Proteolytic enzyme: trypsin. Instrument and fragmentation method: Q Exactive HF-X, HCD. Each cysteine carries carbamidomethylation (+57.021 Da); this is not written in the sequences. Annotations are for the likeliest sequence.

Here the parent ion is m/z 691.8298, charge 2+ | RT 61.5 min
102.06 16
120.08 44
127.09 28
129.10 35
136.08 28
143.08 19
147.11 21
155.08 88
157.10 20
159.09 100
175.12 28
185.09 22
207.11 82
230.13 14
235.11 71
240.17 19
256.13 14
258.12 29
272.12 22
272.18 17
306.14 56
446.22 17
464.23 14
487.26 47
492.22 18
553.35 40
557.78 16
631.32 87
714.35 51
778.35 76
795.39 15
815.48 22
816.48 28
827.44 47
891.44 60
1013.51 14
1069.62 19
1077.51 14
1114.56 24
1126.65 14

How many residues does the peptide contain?
Number of residues: 13.

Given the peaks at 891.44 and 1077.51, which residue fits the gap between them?
They sit 186.07 apart, and that matches tryptophan (W) (residue mass 186.08).

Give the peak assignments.
175.12 (y1 +R) | 487.26 (y5) | 631.32 (y7 +GS) | 778.35 (y8 +M[+15.9949]) | 891.44 (y9 +L) | 446.22 (y9^2+) | 1077.51 (y10 +W) | 235.11 (b2 +SF) | 306.14 (b3 +A) | 492.22 (b4 +W) | 714.35 (y8-64) | 827.44 (y9-64) | 1013.51 (y10-64) | 207.11 (a2) | 464.23 (a4) | 157.10 (internal-SP-28) | 185.09 (internal-SP) | 230.13 (internal-AW-28) | 258.12 (internal-AW) | 272.12 (internal-SPS) | 120.08 (imm F) | 159.09 (imm W)

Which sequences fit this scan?
SFAWLM[+15.9949]GSPSGAR
Conf.: confident, 99%
Could also be: none close

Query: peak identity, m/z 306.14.
That's b3 at m/z 306.14, in other words the first 3 residues (SFA), charge 1+.

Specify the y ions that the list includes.
y1, y5, y7, y8, y9 and y10.

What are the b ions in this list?
b2, b3 and b4.

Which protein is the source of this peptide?
AB hydrolase-1 domain-containing protein (Esi_0070_0085, D8LS82), residues 165 to 177.